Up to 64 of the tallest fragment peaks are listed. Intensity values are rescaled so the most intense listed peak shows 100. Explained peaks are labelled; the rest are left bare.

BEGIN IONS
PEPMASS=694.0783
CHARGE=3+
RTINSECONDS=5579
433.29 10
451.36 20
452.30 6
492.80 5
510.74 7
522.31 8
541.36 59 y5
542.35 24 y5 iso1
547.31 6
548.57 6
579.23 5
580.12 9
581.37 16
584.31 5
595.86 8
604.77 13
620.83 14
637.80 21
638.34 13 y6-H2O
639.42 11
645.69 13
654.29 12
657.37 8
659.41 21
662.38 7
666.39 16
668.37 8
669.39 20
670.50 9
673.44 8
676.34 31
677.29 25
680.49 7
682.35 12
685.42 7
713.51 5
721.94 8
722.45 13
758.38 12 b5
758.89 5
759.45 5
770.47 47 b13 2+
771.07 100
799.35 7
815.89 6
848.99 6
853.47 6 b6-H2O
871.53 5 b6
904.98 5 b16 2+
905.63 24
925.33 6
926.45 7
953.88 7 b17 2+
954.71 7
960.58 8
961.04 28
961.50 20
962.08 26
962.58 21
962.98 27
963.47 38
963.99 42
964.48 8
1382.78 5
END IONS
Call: [+304.2071]-GPVAELLAGVGRDGVLPR
Chance of being right: 90%
Precursor error: +0.3 ppm
Bonds covered: 5 of 17
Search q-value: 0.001
Organism: Streptomyces formicae

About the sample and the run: The sample originates from Streptomyces formicae. Experimental condition: material: whole-cell biomass; medium: SFM agar; time: 5 days growth. Protein digestion was performed with trypsin. The mass spectrometer used was Orbitrap Eclipse, with CID as the fragmentation method. Fragment m/z values are accurate only to about 0.5.